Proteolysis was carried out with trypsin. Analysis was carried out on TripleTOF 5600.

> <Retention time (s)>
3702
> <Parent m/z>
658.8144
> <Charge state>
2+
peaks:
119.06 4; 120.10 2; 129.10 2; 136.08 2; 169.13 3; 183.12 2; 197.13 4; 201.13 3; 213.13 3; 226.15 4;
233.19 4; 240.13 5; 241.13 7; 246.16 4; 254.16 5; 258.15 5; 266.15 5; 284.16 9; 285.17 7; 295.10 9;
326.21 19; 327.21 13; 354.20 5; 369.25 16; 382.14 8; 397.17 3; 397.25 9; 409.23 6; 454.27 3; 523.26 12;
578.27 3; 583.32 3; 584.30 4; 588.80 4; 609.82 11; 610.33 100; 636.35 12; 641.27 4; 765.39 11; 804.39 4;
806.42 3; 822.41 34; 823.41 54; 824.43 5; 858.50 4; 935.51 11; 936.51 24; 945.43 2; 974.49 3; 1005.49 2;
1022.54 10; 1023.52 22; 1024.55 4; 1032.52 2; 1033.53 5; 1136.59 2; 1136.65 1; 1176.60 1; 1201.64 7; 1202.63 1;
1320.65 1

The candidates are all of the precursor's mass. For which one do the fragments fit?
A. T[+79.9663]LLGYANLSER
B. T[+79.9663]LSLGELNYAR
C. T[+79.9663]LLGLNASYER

Answer: B
Ion matches (b and y): 2 for A, 9 for B and 2 for C.

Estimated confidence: 0.99
Fragment assignments: 136.08 is imm(Y), 197.13 is b2-H3PO4, 246.16 is y2, 258.15 is internal SLG, 284.16 is b3-H3PO4, 295.10 is b2, 382.14 is b3, 397.25 is b4-H3PO4, 454.27 is b5-H3PO4, 523.26 is y4, 583.32 is b6-H3PO4, 609.82 is precursor-H3PO4(2+), 636.35 is y5, 765.39 is y6, 804.39 is y7-H2O, 822.41 is y7, 935.51 is y8, 1005.49 is y9-NH3, 1022.54 is y9